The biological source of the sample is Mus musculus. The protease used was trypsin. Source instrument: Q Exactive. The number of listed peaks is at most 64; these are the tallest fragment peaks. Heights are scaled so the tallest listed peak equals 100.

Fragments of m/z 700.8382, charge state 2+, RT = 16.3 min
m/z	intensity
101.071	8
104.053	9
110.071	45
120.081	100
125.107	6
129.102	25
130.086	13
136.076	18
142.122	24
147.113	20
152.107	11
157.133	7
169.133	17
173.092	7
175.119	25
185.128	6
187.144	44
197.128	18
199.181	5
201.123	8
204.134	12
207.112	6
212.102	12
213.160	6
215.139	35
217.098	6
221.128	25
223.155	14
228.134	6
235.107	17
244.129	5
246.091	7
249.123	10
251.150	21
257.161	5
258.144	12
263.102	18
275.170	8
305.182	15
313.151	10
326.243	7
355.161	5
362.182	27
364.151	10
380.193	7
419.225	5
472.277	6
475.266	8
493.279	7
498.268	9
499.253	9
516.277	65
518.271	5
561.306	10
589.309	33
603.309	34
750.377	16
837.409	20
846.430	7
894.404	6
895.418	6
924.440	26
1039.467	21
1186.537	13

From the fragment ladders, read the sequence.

With a charge of 2+, the precursor at m/z 700.8382 amounts to 1399.662 Da as a neutral molecule.

y-ion series, C-terminus onward, starting at 19.018 (water plus a proton):
y1 147.113: +128.095 = K
y2 204.134: +57.021 = G
y3 305.182: +101.048 = T
y4 419.225: +114.043 = N
y5 516.277: +97.052 = P
y6 603.309: +87.032 = S
y7 750.377: +147.068 = F
y8 837.409: +87.032 = S
y9 924.440: +87.031 = S
y10 1039.467: +115.027 = D
y11 1186.537: +147.070 = F
Whole peptide (MH+) minus the last y ion: 214.13 = possibly L/I + T

These singly charged ions give only part of the sequence: [gap 214.13]FDSSFSPNTGK.

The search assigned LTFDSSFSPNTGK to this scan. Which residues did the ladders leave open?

LT weighs 214.132, for the gap of 214.13.
Total: 1399.662 Da calculated, 1399.662 Da from the precursor.

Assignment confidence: 99%
Fragment annotation: 147.113 y1; 204.134 y2; 305.182 y3; 419.225 y4; 516.277 y5; 603.309 y6; 750.377 y7; 837.409 y8; 924.440 y9; 1039.467 y10; 1186.537 y11; 215.139 b2; 129.102 y1-H2O; 130.086 y1-NH3; 498.268 y5-H2O; 499.253 y5-NH3; 197.128 b2-H2O; 187.144 a2; 207.112 int SF-CO; 212.102 int PN; 217.098 int SF-H2O; 221.128 int TF-CO; 235.107 int SF; 249.123 int TF; 263.102 int FD; 313.151 int PNT; 364.151 int TFD; 120.081 immonium F